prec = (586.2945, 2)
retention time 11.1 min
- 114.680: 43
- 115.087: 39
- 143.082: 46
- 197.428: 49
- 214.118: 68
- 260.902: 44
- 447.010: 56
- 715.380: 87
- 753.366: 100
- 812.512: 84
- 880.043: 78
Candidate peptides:
1. AAAAGDGAAAAGAAR	60%
Neutral mass: 1170.574 Da
Peak identities: 115.087 a2; 143.082 b2; 214.118 b3; 715.380 y9

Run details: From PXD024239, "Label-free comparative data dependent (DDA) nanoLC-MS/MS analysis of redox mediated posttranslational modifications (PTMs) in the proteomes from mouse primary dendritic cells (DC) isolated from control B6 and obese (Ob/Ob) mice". The origin of the sample is Mus musculus. Digestion enzyme: trypsin. Instrument = Q Exactive HF.